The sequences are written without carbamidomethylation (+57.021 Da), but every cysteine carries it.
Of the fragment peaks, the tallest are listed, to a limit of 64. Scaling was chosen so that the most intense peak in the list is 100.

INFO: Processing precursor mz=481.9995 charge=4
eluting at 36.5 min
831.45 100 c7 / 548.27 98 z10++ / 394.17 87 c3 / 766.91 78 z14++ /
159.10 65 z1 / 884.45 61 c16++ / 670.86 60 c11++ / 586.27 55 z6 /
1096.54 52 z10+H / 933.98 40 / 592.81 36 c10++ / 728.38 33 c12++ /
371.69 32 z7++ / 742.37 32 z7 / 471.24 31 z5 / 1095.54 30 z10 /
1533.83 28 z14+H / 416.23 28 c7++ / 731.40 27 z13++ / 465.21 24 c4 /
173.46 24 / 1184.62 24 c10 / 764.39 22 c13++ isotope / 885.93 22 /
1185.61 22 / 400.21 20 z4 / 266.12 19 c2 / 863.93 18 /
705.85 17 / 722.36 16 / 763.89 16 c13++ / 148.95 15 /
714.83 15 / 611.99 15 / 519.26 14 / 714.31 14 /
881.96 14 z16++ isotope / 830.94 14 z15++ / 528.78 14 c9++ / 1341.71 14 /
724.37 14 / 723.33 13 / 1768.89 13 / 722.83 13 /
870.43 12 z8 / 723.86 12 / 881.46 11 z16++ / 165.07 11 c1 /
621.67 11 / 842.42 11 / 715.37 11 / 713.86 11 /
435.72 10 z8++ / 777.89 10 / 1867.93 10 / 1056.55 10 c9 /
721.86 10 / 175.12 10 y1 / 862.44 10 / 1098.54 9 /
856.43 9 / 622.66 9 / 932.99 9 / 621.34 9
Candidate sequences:
1. M(ox)TQALPRQPQRDASPGR [99%]
Mods: oxidation on M1
Formula: C78H133N29O26S
Monoisotopic mass: 1923.9697 Da
Precursor mass error: -0.4 ppm
Intensity explained: 73%
Order taken from the database: L5-R7, Q8-P9, S14-G16

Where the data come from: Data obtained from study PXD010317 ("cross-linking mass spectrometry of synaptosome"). Taxon: Mus musculus. The sample: run type: fraction series; strain: C57BL/6; material: hippocampus; extract: synaptosome fraction; treatment: DSSO cross-linking; fraction: SCX fraction 19. The digestion used trypsin. Instrument = LTQ Orbitrap Elite; fragmentation = ETD.